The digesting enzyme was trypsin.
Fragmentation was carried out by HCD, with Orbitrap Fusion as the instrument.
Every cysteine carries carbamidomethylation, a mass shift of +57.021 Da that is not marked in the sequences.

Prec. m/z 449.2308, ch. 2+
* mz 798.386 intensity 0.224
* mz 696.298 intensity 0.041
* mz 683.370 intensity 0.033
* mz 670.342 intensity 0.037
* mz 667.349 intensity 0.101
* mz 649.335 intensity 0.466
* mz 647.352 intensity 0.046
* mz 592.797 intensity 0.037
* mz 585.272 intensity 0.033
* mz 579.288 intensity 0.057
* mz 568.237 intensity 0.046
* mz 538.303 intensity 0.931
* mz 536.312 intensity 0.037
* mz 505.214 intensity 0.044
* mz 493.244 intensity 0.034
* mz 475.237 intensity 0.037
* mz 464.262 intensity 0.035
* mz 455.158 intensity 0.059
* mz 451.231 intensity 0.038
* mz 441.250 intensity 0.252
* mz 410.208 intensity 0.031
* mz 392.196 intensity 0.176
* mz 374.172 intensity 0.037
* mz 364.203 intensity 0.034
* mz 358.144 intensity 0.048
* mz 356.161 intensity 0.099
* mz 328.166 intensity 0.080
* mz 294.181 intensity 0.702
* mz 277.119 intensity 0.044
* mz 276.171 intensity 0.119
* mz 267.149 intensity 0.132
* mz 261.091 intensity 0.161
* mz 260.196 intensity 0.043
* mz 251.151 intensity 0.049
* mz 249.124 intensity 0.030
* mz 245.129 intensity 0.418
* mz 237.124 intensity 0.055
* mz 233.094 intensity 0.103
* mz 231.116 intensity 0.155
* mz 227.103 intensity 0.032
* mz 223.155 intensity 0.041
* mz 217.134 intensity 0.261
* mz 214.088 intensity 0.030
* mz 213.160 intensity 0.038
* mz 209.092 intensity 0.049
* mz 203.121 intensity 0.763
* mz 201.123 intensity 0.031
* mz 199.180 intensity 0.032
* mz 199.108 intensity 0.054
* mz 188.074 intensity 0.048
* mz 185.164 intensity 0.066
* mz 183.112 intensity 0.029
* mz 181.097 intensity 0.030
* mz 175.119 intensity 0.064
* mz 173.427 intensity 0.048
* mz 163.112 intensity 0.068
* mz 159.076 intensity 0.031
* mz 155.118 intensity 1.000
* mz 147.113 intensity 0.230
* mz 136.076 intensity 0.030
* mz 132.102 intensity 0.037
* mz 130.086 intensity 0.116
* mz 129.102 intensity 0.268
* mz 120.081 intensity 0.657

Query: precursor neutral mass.
Subtract 1.00728 from the m/z and multiply the result by 2: 896.447 Da.

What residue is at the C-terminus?
K = lysine.

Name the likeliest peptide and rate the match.
* VMEPFFK	99%

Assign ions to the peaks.
y4 538.303
a2 203.121
y2 294.181
Imm-F 120.081
y5-18 649.335
PF internal 245.129
y1-18 129.102
PF-28 internal 217.134
y3 441.250
y1 147.113
y6 798.386
PFF internal 392.196
ME internal 261.091
b2 231.116
y2-18 276.171
y1-17 130.086
ME-28 internal 233.094
y5 667.349
EPF-18 internal 356.161
EP-28 internal 199.108
EP-18 internal 209.092
MEP internal 358.144
MEPF internal 505.214
EPF internal 374.172
EP internal 227.103

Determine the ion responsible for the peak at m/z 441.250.
At m/z 441.250 the ion is y3, which denotes the last 3 residues (FFK), charge 1+.

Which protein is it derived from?
Dihydroxyacetone phosphate acyltransferase (GNPAT, O15228), residues 263 to 269.

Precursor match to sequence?
Calculation gives m/z 449.2306, hence an error of +0.5 ppm.

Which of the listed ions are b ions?
b2.